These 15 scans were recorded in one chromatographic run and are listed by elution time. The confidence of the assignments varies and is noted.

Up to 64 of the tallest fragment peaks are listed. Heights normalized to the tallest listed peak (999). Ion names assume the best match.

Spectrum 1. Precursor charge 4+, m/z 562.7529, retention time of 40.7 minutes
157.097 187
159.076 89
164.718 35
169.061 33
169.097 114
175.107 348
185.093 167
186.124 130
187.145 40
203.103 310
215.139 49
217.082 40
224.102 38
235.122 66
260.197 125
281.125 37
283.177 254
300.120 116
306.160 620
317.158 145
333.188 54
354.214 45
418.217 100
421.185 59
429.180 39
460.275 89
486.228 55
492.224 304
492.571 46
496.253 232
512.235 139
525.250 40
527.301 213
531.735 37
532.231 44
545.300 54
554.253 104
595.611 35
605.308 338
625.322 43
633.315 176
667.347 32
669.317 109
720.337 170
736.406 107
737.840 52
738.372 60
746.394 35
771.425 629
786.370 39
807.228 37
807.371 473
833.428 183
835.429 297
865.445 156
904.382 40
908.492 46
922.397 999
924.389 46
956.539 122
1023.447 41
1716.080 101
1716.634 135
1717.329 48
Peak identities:
y3 +TGR	333.19
y4 +Y	496.25
y5 +H	633.32
y5++	317.16
y6 +L	746.39
y7 +S	833.43
y12++	669.32
y13++ +H	737.84
y14++ +P	786.37
b2-H2O	169.06
a2	159.08
Best hit: EGTGTETPHSGC(cam)TVSLHYTGR via the M+1 peak, strong

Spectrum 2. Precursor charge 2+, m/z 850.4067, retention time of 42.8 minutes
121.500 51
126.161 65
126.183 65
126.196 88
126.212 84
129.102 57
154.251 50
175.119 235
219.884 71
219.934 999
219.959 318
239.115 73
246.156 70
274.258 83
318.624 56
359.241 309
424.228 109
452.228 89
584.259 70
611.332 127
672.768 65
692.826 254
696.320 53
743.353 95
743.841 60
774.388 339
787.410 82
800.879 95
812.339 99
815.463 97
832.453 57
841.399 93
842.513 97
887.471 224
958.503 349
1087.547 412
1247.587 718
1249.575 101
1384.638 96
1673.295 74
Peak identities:
y1 +R	175.12
y2 +A	246.16
y3 +I	359.24
y5 +HD	611.33
y6 +Y	774.39
y7 +L	887.47
y8 +A	958.50
y9 +E	1087.55
y10 +C(cam)	1247.59
y11 +H	1384.64
y11++	692.83
y12++ +T	743.35
b4	452.23
b7 +C(cam)EA	812.34
a4	424.23
p-NH3++	841.40
TH internal	239.12
Best hit: VNTHC(cam)EALYHDIAR via the M+1 peak, very strong

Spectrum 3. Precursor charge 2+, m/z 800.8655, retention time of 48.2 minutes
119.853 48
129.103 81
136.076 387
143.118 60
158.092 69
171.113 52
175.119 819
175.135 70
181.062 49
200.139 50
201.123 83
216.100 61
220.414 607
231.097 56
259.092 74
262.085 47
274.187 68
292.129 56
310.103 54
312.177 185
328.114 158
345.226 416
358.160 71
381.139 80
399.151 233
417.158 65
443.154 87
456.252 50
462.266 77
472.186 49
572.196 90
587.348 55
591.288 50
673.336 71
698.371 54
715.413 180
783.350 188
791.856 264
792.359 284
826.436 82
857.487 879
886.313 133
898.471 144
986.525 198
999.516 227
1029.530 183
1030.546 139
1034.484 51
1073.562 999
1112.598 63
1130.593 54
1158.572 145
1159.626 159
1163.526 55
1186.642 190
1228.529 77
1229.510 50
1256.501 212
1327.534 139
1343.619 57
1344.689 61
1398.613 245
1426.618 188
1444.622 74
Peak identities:
y1 +R	175.12
y2 +V	274.19
y3 +A	345.23
y5 +LE	587.35
y6 +Q	715.41
y9 +GQE	1029.53
y10 +E	1158.57
b3 +GAY	292.13
b4 +E(na)	443.15
b5 +E	572.20
b8 +GQE	886.31
b11 +QLE	1256.50
b12 +A	1327.53
b13 +V	1426.62
y1-NH3	158.09
y4-H2O	456.25
y7-H2O	826.44
a13	1398.61
p-H2O++	791.86
p-NH3++	792.36
imm(Y)	136.08
Best hit: GAYEEGQEQLEAVR, carrying a sodium ion in place of a proton (+21.982 Da) at an undetermined site, strong

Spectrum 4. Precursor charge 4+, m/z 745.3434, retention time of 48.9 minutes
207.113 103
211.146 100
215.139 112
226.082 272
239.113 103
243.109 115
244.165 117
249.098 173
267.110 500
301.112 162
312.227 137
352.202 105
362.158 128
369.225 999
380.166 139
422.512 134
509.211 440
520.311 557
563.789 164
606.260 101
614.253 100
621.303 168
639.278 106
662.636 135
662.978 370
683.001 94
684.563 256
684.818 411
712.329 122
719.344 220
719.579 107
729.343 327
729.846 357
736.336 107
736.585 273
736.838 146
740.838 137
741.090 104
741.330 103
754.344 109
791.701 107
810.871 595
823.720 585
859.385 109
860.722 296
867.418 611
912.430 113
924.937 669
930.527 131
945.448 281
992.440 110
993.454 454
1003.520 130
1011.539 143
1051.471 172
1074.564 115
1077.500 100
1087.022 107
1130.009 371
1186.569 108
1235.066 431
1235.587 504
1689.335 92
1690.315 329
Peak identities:
y3 +PPR	369.23
y9++	563.79
y10++ +D	621.30
y12++ +SE	729.34
y13++ +Y	810.87
y14++ +L	867.42
y15++ +D	924.94
y16++ +H	993.45
y16+++	662.64
y19++ +SAD	1130.01
y20++ +I	1186.57
y21++ +P	1235.07
y21+++	823.72
y23+++ +HE	912.43
y23++++	684.56
b2 +NQ	243.11
b3 +H	380.17
b4 +E	509.21
b5 +P	606.26
b6 +I	719.34
b9 +SAD	992.44
y3-NH3	352.20
y18-H2O++	1077.50
b2-NH3	226.08
b3-H2O	362.16
b11-NH3++	614.25
p-NH3++++	740.84
PI internal	211.15
HE-CO internal	239.11
HE-H2O internal	249.10
HE internal	267.11
y23++++ isotope	684.82
y12++ isotope	729.85
p-NH3++++ isotope	741.09
Best hit: NQHEPISADHDLYSEDRWSQAEPPR via the M+1 peak, very strong

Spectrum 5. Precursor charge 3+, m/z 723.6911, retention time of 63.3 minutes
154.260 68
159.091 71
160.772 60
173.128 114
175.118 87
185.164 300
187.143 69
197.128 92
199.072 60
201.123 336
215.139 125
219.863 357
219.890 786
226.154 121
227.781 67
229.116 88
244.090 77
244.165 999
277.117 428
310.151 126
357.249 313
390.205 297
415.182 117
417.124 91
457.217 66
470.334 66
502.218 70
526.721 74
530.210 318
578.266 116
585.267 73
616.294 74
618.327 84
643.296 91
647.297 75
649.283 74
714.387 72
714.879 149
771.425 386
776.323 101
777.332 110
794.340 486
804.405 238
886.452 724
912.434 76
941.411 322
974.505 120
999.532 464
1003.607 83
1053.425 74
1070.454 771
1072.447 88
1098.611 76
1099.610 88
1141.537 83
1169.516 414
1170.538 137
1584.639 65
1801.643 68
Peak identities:
y2 +PK	244.17
y3 +L	357.25
y4 +I	470.33
y7 +GED	771.43
y8 +D	886.45
y9 +L	999.53
y10 +V	1098.61
b3 +THA	310.15
b6 +GPN	578.27
b8 +SE	794.34
b9 +F	941.41
b10 +E	1070.45
b11 +V	1169.52
b11++	585.27
y2-H2O	226.15
b10-NH3	1053.43
b10-H2O++	526.72
EV-CO internal	201.12
EV internal	229.12
EF internal	277.12
LDGE internal	415.18
DGED internal	417.12
y10 isotope	1099.61
Best hit: THAGPNSEFEVLDGEDILPK via the M+1 peak, very strong

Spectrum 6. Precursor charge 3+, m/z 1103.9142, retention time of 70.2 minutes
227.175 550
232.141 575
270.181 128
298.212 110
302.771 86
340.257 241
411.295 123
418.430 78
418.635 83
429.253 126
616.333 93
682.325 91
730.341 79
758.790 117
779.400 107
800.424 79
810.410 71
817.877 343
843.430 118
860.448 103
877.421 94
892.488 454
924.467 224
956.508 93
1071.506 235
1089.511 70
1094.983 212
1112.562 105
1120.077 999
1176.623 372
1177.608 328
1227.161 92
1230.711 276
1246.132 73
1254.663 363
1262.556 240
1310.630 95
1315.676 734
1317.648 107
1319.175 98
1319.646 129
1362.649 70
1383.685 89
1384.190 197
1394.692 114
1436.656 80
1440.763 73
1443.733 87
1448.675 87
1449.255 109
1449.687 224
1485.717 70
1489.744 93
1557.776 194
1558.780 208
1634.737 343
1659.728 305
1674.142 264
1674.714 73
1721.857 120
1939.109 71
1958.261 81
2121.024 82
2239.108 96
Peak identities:
y2 +GR	232.14
y6	616.33
y7 +Y	779.40
y8 +L	892.49
y12	1315.68
y13 +K	1443.73
y14 +N	1557.78
y20	2239.11
y20++	1120.08
y21++ +I	1176.62
y23++ +GV	1254.66
y24++ +E	1319.18
y25++ +E	1383.69
b2 +IL	227.18
b3 +I	340.26
b4 +A	411.30
b7 +MEE	800.42
b9 +GV	956.51
y23-NH3++	1246.13
b17-NH3++	924.47
b29-NH3++	1558.78
GVI internal	270.18
LIA internal	298.21
LIAM internal	429.25
PGNLHY internal	682.33
y25++ isotope	1384.19
Best hit: ILIAMEEGVIPGNLHYNKPNPDLYGLVDGR via the M+2 peak, very strong

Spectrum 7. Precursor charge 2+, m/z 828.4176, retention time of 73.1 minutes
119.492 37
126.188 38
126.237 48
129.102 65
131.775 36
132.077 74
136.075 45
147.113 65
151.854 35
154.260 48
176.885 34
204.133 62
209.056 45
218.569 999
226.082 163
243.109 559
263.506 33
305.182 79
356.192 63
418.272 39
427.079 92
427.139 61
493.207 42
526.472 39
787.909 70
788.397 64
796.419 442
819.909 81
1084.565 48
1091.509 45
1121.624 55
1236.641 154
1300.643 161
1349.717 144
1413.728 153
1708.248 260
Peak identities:
y1 +K	147.11
y2 +G	204.13
y3 +T	305.18
y10	1084.57
y12 +DT	1300.64
y13 +I	1413.73
b2 +NQ	243.11
b3 +I	356.19
y1-H2O	129.10
y11-CH4SO	1121.62
y12-CH4SO	1236.64
b2-NH3	226.08
p-CH4SO++	796.42
p-NH3++	819.91
Best hit: NQIDTAALIEM(ox)LTGK, carrying a sodium ion in place of a proton (+21.982 Da) at an undetermined site, strong

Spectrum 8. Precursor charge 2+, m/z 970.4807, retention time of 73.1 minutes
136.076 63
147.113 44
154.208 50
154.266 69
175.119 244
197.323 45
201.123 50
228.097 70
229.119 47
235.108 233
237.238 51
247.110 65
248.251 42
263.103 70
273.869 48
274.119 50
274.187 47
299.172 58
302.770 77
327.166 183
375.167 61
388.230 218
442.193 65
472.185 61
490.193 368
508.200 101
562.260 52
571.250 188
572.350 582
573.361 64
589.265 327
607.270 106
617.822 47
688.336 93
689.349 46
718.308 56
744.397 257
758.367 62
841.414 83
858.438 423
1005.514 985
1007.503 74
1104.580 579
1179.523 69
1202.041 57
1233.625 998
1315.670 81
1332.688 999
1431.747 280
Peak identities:
y1 +R	175.12
y2 +V	274.19
y3 +N	388.23
y5 +AI	572.35
y7 +GD	744.40
y8 +N	858.44
y9 +F	1005.51
y10 +V	1104.58
y11 +E	1233.63
y12 +V	1332.69
y13 +V	1431.75
b2 +DF	263.10
b5 +SGT	508.20
b6 +V	607.27
y8-NH3	841.41
y12-NH3	1315.67
b5-H2O	490.19
b6-H2O	589.27
b7-H2O	688.34
a2	235.11
TV internal	201.12
VE internal	229.12
AIN internal	299.17
Best hit: DFSGTVVEVFNGDAINVR via the M+1 peak, very strong

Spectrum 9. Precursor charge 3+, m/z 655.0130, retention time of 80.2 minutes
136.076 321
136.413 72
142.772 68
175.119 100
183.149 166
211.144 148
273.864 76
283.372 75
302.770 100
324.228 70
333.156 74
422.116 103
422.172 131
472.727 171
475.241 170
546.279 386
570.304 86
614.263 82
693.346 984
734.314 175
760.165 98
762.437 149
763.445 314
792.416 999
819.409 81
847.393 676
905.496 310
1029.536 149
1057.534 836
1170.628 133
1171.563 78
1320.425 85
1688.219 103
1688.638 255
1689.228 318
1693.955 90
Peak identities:
y1 +R	175.12
y3 +NW	475.24
y4 +A	546.28
y5 +F	693.35
y6 +V	792.42
y7 +I	905.50
b6	734.31
b7 +L	847.39
b8++ +P	472.73
b9 +L	1057.53
b10 +I	1170.63
a9	1029.54
LP-CO internal	183.15
LP internal	211.14
LPL internal	324.23
FAN internal	333.16
Best hit: DFGREELPLIVFANWR via the M+1 peak, very strong

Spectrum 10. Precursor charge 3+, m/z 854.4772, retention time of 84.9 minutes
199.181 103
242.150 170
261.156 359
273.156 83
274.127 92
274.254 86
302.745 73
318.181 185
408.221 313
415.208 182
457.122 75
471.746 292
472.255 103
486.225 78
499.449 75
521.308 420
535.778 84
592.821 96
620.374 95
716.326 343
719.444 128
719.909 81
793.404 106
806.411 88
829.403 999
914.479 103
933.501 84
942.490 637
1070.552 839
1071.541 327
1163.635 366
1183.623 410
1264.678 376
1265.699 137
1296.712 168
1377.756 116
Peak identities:
y2 +NK	261.16
y3 +F	408.22
y4 +L	521.31
y5 +V	620.37
y6 +V	719.44
y11	1163.64
y12 +T	1264.68
y13 +L	1377.76
b4	486.23
b6 +TE	716.33
b7 +L	829.40
b7++	415.21
b8 +I	942.49
b8++	471.75
b9 +Q	1070.55
b9++	535.78
b10 +L	1183.62
b11 +L	1296.71
b15-NH3++	806.41
IQ internal	242.15
Best hit: RVDDTELIQLLTGSSNVVVLFNK via the M+1 peak, very strong

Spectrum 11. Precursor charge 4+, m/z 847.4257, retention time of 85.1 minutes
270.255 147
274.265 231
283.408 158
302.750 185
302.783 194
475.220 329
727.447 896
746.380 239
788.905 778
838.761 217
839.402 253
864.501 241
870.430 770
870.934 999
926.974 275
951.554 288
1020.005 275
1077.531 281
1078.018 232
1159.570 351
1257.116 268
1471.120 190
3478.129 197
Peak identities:
y6	727.45
y7 +H	864.50
y8 +S	951.55
y13++	788.91
y14++ +Y	870.43
y15++ +L	926.97
y16++ +W	1020.01
y17++ +D	1077.53
y20++ +PVY	1257.12
PVYD internal	475.22
y14++ isotope	870.93
Best hit: LNVDNLGFPVYDWLYSTWNHSHPTLLQR via the M+1 peak, moderate

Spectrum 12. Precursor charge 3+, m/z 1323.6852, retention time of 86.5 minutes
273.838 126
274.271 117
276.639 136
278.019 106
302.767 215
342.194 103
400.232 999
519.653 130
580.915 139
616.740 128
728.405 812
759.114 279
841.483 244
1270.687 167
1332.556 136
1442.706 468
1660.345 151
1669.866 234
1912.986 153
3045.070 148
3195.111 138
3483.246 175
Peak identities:
y3 +PQR	400.23
y7	728.41
y8 +I	841.48
y12	1270.69
y14 +GD	1442.71
y16 +NL	1669.87
Best hit: QVSGFPGTAIQWGAIGDTGLVLENLGDNDTVIGGTLPQR via the M+2 peak, weak

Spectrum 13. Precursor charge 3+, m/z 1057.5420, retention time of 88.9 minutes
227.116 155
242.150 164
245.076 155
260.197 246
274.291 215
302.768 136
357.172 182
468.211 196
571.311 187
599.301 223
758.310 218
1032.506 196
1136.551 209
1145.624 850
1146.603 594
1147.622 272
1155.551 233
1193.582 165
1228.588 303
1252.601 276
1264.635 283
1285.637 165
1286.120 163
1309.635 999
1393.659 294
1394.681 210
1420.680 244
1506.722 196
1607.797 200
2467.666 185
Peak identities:
y2 +LK	260.20
y12	1393.66
y13 +L	1506.72
y14 +T	1607.80
y20++	1136.55
y22++ +AI	1228.59
b2 +ED	245.08
b5 +LQL	599.30
b4-H2O	468.21
a5	571.31
Best hit: EDLQLIAISDDSFLTLMTESGDLREDLK via the M+3 peak, strong

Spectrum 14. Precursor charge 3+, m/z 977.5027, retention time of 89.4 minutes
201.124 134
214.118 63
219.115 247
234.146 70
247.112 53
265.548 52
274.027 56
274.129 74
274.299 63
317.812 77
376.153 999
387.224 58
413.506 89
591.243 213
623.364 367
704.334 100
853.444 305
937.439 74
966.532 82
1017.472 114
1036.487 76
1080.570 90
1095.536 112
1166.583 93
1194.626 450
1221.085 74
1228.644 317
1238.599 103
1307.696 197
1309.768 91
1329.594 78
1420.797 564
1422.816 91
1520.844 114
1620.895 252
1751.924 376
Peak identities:
y5	623.36
y7 +TE	853.44
y8 +L	966.53
y9 +N	1080.57
y10 +N	1194.63
y11 +I	1307.70
y12 +L	1420.80
y14 +TV	1620.90
y15 +M	1751.92
b3 +DLM(ox)	376.15
a2	201.12
M(ox)V-CO internal	219.12
M(ox)V internal	247.11
Best hit: DLM(ox)VPYSNEIMTVLINNLTEPTIHR via the M+1 peak, strong

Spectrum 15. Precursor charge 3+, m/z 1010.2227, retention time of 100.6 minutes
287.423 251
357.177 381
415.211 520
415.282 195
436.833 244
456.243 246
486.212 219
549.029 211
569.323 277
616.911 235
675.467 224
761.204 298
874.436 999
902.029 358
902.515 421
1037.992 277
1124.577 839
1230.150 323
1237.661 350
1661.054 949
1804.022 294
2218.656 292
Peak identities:
y7	874.44
y9 +HL	1124.58
y10 +L	1237.66
b4	357.18
Best hit: GLADIVVLAGDAEPIEILLHLPLLC(cam)EDK via the M+2 peak, weak

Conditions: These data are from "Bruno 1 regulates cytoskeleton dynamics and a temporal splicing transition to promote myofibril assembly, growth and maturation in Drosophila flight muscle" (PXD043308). Sample: Drosophila melanogaster. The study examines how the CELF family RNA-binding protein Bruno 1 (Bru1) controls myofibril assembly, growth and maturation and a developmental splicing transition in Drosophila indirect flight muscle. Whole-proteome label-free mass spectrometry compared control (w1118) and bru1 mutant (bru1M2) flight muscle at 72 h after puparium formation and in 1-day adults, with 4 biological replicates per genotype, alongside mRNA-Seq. Recorded for this sample: material: flight muscle. For digestion, trypsin was used. MS/MS on Q Exactive HF, fragmentation by HCD.